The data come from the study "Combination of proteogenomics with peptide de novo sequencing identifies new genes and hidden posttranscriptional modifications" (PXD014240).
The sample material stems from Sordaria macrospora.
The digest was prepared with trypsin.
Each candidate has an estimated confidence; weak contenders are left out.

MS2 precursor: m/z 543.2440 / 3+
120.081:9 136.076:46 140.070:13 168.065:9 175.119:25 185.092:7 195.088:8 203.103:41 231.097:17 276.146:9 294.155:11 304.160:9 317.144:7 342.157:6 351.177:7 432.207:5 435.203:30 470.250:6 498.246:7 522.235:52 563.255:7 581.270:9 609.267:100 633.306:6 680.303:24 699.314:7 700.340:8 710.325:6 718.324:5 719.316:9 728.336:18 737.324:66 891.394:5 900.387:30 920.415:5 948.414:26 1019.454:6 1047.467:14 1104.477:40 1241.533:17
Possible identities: {"TEGVHGFYGASSMER": "high"}
Calculated mass: 1626.7097 Da; Bond coverage: 12 of 14; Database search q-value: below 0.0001; Taxon: Sordaria macrospora; Order not fixed by the main ion series: T1-E2, G3-V4
Ion assignments:
  120.081 imm. F
  136.076 imm. Y
  175.119 y_1
  195.088 internal-HG
  203.103 a_2
  231.097 b_2
  294.155 internal-GVH
  304.160 y_2
  342.157 internal-HGF
  351.177 internal-GVHG
  435.203 y_3
  522.235 y_4
  563.255 b_6-H2O
  581.270 b_6
  609.267 y_5
  680.303 y_6
  699.314 y_13^2+
  700.340 a_7
  710.325 b_7-H2O
  719.316 y_7-H2O
  728.336 b_7
  737.324 y_7
  891.394 b_8
  900.387 y_8
  948.414 b_9
  1019.454 b_10
  1047.467 y_9
  1104.477 y_10
  1241.533 y_11